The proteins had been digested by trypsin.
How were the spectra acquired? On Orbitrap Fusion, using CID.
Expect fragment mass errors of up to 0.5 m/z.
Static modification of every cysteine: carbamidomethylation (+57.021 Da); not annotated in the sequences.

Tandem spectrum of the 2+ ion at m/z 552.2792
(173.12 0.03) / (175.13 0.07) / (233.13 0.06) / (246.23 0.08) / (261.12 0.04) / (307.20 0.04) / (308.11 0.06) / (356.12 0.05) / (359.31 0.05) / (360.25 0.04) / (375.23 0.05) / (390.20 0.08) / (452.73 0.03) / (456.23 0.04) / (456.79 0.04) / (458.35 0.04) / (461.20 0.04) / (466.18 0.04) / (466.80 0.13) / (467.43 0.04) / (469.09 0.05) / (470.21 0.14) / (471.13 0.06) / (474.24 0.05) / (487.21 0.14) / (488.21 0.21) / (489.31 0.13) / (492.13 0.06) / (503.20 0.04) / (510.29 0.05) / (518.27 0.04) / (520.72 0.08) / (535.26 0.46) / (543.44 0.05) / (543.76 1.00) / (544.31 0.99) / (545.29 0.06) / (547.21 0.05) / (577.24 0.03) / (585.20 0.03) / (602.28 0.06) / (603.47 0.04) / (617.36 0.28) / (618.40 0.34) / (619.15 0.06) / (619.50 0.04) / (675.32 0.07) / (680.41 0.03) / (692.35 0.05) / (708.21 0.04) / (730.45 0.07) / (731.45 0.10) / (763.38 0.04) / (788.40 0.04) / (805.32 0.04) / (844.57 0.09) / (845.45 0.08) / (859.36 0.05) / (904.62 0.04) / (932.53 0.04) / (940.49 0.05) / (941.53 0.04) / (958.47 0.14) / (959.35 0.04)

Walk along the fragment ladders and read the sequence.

Neutral precursor mass: 1102.544 Da, from m/z 552.2792 at charge 2+.

y series, read from the C-terminus, starting from water plus a proton (19.018):
y2 246.23: +227.21 = a gap that could be A + R, or K/Q + V, or L/I + N
y3 359.31: +113.08 = L/I
y4 488.21: +128.90 = E
y5 617.36: +129.15 = E
y6 730.45: +113.09 = L/I
y7 844.57: +114.12 = N
Step from the final y ion to the whole peptide (MH+): 258.98 = a gap that could be C(+57.02) + V, or K/Q + M

We read the b series from the N-terminus, starting from a proton (1.007):
b2 173.12: +172.11 = a gap that could be A + T, or D + G
b? 487.21: +314.09 = a gap that could be K/Q + W

Across the two ladders, b 173.12 to the complement of y 844.57: 86.87 = S

Together the steps give <172.11>SNLEEL<227.21>, with each open stretch written as its mass. Leu and Ile weigh the same, so both are written L.

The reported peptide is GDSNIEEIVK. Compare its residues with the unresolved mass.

- GD: calculated 172.048, observed 172.11
- VK: calculated 227.163, observed 227.21
Its calculated mass is 1102.551 Da, and the precursor gives 1102.544.

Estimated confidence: very strong
Assigned peaks: y2 +VK 246.23, y3 +I 359.31, y4 +E 488.21, y5 +E 617.36, y6 +I 730.45, y7 +N 844.57, b2 +GD 173.12, b5 +SNI 487.21, b4-H2O 356.12, b5-NH3 470.21, b9-NH3 940.49, p-H2O^2 543.76, b9-NH3+i 941.53